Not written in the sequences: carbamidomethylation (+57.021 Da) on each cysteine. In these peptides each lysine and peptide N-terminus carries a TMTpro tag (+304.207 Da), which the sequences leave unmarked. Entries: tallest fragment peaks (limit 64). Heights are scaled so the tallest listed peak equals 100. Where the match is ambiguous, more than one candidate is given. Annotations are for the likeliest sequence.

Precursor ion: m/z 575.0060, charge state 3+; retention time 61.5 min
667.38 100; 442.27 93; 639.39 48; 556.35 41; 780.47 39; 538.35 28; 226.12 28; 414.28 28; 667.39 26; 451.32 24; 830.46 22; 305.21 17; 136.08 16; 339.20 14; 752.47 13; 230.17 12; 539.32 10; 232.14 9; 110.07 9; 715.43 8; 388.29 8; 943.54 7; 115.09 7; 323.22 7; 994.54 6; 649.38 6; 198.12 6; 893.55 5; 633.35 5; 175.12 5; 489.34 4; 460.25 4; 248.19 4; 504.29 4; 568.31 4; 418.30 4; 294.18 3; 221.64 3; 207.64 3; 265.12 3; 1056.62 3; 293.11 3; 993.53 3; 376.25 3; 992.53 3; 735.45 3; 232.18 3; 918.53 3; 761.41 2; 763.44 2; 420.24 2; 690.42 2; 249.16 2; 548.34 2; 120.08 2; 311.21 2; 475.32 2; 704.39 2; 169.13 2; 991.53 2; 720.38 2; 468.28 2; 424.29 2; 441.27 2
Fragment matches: imm(H) = 110.07, imm(Y) = 136.08, internal PQ-CO = 198.12, b1++ = 221.64, internal PQ = 226.12, internal YE-CO = 265.12, internal YE = 293.11, whole tag = 305.21, internal PQL = 339.20, a1 = 414.28, b1 = 442.27, y1 = 451.32, y2 = 538.35, b2 = 539.32, a3 = 639.39, y3-H2O = 649.38, b3 = 667.38, y3 = 667.39, a4 = 752.47, b4-NH3 = 763.44, b4 = 780.47, y4 = 830.46, b5 = 893.55, y5 = 943.54, b6 = 1056.62
Match: HPQLLYESK
Est. probability: 0.99
Other candidates: -
Modified residues: only the fixed ones | Formula: C67[13C]14H129N15[15N]4O21 | Theoretical neutral mass: 1721.9962 Da | Error: +0.0 ppm | Protein: Casein kinase I isoform alpha (Csnk1a1, Q8BK63) | Taxon: Mus musculus | Order not shown by the fragments: none

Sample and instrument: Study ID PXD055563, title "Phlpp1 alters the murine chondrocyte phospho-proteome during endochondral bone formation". Species sampled: Mus musculus. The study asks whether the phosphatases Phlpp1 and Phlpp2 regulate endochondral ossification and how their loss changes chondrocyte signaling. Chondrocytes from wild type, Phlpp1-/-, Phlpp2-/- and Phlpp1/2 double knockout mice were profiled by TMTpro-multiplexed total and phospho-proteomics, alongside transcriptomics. Experimental condition: material: chondrocytes; extract: total protein (unenriched); fraction: 09. Protease for the digest: trypsin. Mass spectrometer: Orbitrap Fusion Lumos.